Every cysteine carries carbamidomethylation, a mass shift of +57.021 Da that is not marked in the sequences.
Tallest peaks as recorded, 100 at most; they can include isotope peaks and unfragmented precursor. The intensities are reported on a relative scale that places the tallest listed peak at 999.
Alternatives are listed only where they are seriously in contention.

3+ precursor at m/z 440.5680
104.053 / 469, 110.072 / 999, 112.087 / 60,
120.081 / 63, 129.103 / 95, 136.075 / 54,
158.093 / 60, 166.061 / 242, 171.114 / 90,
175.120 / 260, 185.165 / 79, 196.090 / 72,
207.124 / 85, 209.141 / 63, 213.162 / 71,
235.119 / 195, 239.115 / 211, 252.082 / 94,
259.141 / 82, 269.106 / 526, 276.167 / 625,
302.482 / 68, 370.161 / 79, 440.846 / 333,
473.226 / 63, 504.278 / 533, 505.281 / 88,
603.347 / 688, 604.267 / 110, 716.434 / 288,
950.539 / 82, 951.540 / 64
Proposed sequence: MHTPHLVVETR (99%)
PTMs: none | Calculated mass: 1318.6816 Da | Precursor error: +0.4 ppm | Cleavages seen: 7 of 10 | Observed mass: 1318.682 Da | Residues the ladder does not order: M1-H2, P4-H5, V8-E9
Peak assignments: 110.072 (imm(H)); 603.347 (y5); 276.167 (y2); 504.278 (y4); 269.106 (b2); 104.053 (imm(M)); 716.434 (y6); 175.120 (y1); 239.115 (internal HT); 235.119 (internal PH); 604.267 (b5); 505.281 (y4 isotope); 207.124 (internal PH-CO); 950.539 (y8); 259.141 (y2-NH3); 185.165 (internal LV-CO); 213.162 (internal LV); 951.540 (y8 isotope); 473.226 (internal HTPH); 112.087 (imm(R-NH3)); 158.093 (y1-NH3)

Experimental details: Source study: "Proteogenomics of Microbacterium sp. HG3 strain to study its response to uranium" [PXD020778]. Biological source: Microbacterium sp. Conditions of this sample: strain: HG3. Digest: trypsin. The measurements were made on Q Exactive HF.